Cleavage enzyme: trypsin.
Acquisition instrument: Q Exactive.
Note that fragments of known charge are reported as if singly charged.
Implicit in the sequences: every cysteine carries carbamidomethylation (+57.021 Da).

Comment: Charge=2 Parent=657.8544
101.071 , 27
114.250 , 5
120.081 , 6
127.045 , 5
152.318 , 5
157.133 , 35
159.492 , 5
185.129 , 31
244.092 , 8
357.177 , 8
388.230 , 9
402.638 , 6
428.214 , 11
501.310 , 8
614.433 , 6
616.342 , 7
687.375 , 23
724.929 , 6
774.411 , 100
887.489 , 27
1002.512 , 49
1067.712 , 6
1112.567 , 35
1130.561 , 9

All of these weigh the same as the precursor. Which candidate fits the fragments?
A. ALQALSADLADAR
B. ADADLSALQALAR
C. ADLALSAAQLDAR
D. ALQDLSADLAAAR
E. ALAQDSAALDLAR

D
Counting the matched b and y ions gives 3 for A, 0 for B, 0 for C, 10 for D and 2 for E.

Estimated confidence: 0.99
Annotated peaks: 774.411: y8; 1002.512: y10; 157.133: a2; 1112.567: y11-H2O; 185.129: b2; 887.489: y9; 101.071: immonium Q; 687.375: y7; 428.214: b4; 1130.561: y11; 388.230: y4; 244.092: internal-QD; 357.177: internal-LQD; 501.310: y5; 616.342: y6